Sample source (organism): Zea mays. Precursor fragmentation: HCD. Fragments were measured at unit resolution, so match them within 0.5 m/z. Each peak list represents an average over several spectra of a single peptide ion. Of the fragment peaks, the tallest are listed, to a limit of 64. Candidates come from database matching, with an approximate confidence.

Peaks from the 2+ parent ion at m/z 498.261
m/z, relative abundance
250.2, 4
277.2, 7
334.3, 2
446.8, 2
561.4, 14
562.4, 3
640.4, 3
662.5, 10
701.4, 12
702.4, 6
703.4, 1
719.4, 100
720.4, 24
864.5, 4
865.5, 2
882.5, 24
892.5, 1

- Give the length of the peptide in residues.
  Residues: 9.

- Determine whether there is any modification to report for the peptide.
  No modifications to list.

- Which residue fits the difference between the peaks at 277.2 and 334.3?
  Difference 57.1, in line with glycine (G) (residue mass 57.0).

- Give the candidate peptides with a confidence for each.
  LYGTGSLER - high

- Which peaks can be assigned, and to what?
  561.4 is y_5 | 662.5 is y_6 | 719.4 is y_7 | 882.5 is y_8 | 277.2 is b_2 | 334.3 is b_3 | 701.4 is y_7-H2O | 864.5 is y_8-H2O | 562.4 is y_5 13C | 720.4 is y_7 13C

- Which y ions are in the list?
  y5, y6, y7 and y8.

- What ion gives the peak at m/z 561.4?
  m/z 561.4 is due to y_5, that is, the last 5 residues (GSLER), charge 1+.

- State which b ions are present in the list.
  b2 and b3.